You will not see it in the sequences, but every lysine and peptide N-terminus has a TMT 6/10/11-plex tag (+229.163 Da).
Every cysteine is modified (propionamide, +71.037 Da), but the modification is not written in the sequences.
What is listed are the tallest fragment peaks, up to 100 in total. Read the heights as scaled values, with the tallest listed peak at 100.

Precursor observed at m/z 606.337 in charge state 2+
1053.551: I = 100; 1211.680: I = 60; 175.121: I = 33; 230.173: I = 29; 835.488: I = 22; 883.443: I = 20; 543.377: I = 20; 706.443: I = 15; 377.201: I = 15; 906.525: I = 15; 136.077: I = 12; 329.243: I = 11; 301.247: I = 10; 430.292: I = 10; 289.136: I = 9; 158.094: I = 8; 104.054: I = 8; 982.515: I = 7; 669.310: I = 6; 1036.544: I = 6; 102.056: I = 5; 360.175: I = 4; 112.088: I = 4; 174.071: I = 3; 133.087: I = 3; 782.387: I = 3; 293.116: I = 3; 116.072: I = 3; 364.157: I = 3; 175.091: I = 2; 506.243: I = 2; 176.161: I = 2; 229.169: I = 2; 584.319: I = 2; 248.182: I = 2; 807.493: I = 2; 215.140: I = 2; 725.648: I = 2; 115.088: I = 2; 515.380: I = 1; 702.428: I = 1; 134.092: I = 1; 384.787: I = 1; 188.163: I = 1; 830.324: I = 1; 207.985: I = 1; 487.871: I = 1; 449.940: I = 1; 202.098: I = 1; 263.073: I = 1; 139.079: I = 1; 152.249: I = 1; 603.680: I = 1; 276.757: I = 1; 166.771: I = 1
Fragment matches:
175.121 → y1 +R
377.201 → y3 +AM
506.243 → y4 +E
669.310 → y5 +Y
883.443 → y7 +TI
329.243 → b1 +V
430.292 → b2 +T
543.377 → b3 +I
706.443 → b4 +Y
835.488 → b5 +E
906.525 → b6 +A
158.094 → y1-NH3
289.136 → y2-NH3
360.175 → y3-NH3
301.247 → a1
515.380 → a3
807.493 → a5
1211.680 → parent
215.140 → internal-TI
293.116 → internal-YE
364.157 → internal-YEA
102.056 → imm. E
104.054 → imm. M
112.088 → imm. R-NH3
136.077 → imm. Y
230.173 → whole tag
Potential peptides:
- VTIYEAMR (confident)
Monoisotopic mass: 1210.6583 Da
Cleavages seen: 7 of 7
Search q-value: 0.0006
Organism: Mus musculus
Observed mass: 1210.659 Da
Stretches of unproven order: none

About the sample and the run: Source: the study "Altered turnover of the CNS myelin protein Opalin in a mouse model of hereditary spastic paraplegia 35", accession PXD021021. Source organism: Mus musculus. Sample conditions: material: brain myelin; mixed conditions: wild type and FA2H knockout at 6, 13 and 17 months. The digestion used trypsin. Which instrument? LTQ Orbitrap Velos. The peak lists were processed by MaxQuant, which moves fragments of known charge to their 1+ m/z.